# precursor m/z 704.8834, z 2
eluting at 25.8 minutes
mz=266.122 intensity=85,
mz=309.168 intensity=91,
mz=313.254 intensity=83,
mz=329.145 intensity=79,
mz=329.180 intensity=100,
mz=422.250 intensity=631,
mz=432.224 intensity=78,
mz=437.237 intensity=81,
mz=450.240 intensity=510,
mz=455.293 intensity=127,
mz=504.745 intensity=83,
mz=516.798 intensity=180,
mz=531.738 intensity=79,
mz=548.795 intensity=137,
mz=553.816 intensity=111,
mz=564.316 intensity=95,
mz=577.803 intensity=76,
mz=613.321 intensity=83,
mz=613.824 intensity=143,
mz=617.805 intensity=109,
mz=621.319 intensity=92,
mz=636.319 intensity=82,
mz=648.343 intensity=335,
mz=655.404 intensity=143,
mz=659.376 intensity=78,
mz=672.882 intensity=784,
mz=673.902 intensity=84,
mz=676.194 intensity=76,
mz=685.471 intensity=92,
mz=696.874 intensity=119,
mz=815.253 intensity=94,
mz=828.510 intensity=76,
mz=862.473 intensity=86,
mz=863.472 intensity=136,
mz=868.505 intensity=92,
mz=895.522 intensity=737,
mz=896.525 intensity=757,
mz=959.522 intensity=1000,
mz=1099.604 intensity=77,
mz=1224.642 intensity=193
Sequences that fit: {"IAAGHPSM[Oxidation]NLLLR": "99%"}
Modifications: oxidation on M8; Error: -9.5 ppm; Share of listed intensity explained: 69%; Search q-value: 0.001; Order taken from the database: A3-G4, S7-L10, L11-R13
Annotation:
internal-AGH	266.122
a_5	422.250
b_5-H2O	432.224
b_5	450.240
b_10^2	504.745
y_9-CH4SO^2	516.798
y_9^2	548.795
y_12^2	648.343
precursor-CH4SO^2	672.882
y_7	862.473
y_8-CH4SO	895.522
y_8-CH4SO iso1	896.525
y_8	959.522
y_11	1224.642

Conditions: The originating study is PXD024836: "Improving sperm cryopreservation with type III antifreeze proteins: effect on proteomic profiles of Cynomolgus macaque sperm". Conditions of this sample: organism: Macaca fascicularis; material: sperm. The protein sample was treated with trypsin for digestion. Note that the instrument was timsTOF Pro.